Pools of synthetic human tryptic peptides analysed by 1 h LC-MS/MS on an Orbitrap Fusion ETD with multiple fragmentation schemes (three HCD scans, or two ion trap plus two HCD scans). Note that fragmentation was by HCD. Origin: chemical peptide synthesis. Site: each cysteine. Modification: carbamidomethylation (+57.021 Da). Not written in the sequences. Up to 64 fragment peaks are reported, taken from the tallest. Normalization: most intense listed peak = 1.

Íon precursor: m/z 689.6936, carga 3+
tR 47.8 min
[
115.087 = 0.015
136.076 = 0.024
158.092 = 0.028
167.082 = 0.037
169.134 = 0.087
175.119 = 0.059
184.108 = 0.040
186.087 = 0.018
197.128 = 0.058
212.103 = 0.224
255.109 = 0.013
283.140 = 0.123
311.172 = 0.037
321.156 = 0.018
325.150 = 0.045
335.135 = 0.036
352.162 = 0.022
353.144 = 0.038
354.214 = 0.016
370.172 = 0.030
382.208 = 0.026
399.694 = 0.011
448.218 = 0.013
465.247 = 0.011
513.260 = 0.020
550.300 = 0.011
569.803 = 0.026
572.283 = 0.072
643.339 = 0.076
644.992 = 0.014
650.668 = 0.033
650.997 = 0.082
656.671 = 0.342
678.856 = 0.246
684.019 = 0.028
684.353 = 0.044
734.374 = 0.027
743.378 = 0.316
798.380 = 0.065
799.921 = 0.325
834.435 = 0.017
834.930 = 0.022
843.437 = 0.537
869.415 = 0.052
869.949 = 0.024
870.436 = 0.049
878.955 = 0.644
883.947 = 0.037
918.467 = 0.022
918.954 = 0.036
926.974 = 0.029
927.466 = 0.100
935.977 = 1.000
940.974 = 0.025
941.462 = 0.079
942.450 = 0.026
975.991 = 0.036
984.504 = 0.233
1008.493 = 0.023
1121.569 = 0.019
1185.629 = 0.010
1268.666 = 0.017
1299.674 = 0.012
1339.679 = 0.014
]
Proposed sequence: VPNASLEAFLRAPEAYYR
Match confidence: very high
Modified residues: none
Elemental formula: C95H143N25O27
Theoretical neutral mass: 2066.0585 Da
Mass error: +0.2 ppm
Share of listed intensity explained: 89%
Neutral mass: 2066.059 Da
Stretches of unproven order: P13-E14, A15-Y17
Fragment ions:
  935.977 y16++
  878.955 y15++
  843.437 y14++
  656.671 y17+++
  799.921 y13++
  743.378 y12++
  678.856 y11++
  984.504 y17++
  212.103 internal PN
  283.140 internal PNA
  927.466 y16-NH3++
  169.134 a2+
  643.339 y10++
  572.283 y4+
  798.380 y6+
  175.119 y1+
  197.128 b2+
  869.415 y7+
  870.436 y15-NH3++
  684.353 prec-NH3+++ iso1
  184.108 internal PN-CO
  311.172 b3+
  975.991 y17-NH3++
  370.172 internal PNAS
  926.974 y16-H2O++
  684.019 prec-NH3+++
  158.092 y1-NH3+
  734.374 y12-H2O++
  569.803 y9++
  382.208 b4+
  136.076 imm Y
  869.949 y15-H2O++
  1008.493 y8-NH3+
  834.930 y14-NH3++
  513.260 y8++
  1121.569 y9-NH3+
  321.156 y2-NH3+
  186.087 internal NA
  834.435 y14-H2O++
  354.214 a4+
  1339.679 y11-NH3+
  399.694 y6++